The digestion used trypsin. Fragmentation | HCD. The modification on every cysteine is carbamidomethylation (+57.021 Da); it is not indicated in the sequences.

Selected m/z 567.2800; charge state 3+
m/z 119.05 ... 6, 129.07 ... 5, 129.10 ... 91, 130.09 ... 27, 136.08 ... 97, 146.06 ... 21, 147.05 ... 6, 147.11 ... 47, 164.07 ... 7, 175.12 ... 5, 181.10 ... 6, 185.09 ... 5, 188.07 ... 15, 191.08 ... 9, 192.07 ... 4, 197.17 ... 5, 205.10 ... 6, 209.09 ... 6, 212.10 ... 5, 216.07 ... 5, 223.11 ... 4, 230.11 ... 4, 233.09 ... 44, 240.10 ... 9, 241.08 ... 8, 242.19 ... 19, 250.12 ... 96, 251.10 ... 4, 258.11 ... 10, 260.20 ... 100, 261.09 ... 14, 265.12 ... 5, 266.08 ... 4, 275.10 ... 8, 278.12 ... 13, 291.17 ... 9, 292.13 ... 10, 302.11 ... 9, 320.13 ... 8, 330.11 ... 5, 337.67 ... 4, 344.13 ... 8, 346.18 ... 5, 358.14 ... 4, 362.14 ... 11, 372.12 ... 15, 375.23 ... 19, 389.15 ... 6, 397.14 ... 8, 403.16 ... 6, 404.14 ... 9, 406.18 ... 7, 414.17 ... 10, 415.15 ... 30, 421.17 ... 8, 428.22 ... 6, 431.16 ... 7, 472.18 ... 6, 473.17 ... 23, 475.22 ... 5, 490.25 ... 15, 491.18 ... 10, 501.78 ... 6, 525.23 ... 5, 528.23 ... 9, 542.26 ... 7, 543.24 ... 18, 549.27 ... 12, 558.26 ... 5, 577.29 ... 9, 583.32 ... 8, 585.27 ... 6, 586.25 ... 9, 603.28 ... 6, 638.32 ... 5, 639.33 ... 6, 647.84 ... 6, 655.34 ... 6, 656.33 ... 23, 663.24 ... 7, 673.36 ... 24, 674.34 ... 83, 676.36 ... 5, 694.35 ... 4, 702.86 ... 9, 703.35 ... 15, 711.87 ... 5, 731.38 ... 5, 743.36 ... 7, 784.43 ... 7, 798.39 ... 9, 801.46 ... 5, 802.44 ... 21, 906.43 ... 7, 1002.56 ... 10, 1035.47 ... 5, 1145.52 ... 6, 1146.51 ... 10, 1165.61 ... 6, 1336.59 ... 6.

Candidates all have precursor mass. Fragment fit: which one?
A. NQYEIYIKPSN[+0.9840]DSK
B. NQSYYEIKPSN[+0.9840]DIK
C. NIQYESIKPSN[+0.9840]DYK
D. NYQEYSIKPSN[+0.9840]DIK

Answer: D (NYQEYSIKPSN[+0.9840]DIK).

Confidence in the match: high
What each peak is: {"129.10": "y1-H2O", "130.09": "y1-NH3", "136.08": "imm Y", "147.11": "y1", "185.09": "PS internal", "223.11": "YS-CO internal", "230.11": "QE-CO internal", "233.09": "YS-H2O internal", "240.10": "QE-H2O internal", "242.19": "y2-H2O", "250.12": "a2", "251.10": "YS internal", "258.11": "QE internal", "260.20": "y2", "261.09": "b2-NH3", "278.12": "b2", "292.13": "YQ internal", "337.67": "y6^2+", "375.23": "y3", "389.15": "b3-NH3", "403.16": "YQE-H2O internal", "406.18": "b3", "415.15": "PSN[+0.9840]D internal", "421.17": "YQE internal", "428.22": "KPSN[+0.9840] internal", "490.25": "y4", "501.78": "y9^2+", "528.23": "PSN[+0.9840]DI internal", "577.29": "y5", "583.32": "y10^2+", "639.33": "y11-NH3^2+", "647.84": "y11^2+", "656.33": "y6-H2O", "674.34": "y6", "702.86": "y12-H2O^2+", "703.35": "y12-NH3^2+", "711.87": "y12^2+", "784.43": "y7-H2O", "802.44": "y7", "1002.56": "y9", "1165.61": "y10"}